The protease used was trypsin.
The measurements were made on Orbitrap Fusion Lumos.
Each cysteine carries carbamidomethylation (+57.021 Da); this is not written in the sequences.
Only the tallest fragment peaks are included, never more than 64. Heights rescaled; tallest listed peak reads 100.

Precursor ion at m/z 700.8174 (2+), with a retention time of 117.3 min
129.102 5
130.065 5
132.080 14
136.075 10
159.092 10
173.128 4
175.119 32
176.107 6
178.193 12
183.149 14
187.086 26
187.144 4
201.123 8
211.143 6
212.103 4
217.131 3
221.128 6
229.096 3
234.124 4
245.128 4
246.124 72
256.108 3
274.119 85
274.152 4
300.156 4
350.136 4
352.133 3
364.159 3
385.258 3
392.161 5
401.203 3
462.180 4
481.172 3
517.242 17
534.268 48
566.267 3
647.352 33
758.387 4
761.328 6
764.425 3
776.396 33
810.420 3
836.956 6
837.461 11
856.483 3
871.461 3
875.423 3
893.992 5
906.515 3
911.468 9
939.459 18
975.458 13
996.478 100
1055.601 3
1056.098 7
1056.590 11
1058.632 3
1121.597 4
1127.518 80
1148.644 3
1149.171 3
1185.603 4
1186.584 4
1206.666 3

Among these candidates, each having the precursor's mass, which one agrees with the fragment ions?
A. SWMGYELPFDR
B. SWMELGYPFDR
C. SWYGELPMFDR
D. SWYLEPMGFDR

SWMGYELPFDR, option A. b and y ion matches: 9 for A, 5 for B, 3 for C and 3 for D.

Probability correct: 99%
Matched peaks:
136.075: imm(Y)
159.092: imm(W)
175.119: y1
183.149: int(LP-CO)
211.143: int(LP)
217.131: int(PF-CO)
245.128: int(PF)
246.124: a2
256.108: b2-H2O
274.119: b2
350.136: int(GYE)
352.133: int(MGY)
462.180: b4
481.172: int(MGYE)
517.242: y4-NH3
534.268: y4
647.352: y5
758.387: y6-H2O
776.396: y6
939.459: y7
996.478: y8
1127.518: y9